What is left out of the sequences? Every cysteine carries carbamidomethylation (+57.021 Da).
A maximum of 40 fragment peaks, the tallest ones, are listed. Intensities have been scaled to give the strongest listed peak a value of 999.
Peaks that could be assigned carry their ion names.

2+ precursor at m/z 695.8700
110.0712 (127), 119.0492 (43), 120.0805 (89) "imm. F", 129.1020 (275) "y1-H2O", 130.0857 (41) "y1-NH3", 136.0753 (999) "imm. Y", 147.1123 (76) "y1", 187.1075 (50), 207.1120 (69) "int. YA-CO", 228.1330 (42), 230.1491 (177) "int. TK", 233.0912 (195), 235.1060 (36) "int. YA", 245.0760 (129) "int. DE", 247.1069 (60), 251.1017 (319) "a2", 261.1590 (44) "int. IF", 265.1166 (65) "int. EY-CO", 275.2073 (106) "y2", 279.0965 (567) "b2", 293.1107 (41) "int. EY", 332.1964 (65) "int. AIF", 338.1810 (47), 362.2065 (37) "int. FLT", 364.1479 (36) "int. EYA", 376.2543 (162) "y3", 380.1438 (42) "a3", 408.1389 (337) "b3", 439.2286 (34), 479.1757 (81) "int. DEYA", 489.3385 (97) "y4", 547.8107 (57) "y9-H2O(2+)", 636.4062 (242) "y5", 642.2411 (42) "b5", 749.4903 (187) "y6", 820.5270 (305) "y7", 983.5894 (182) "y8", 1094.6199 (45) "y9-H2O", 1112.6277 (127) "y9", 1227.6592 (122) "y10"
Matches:
1. YDEYAIFLTKK: 0.99
Modified residues: none
Molecular formula: C67H99N13O19
Explained intensity: 90%
Taxon: Homo sapiens
Residues the ladder does not order: none

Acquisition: The sample was obtained from Homo sapiens. These are HCD spectra.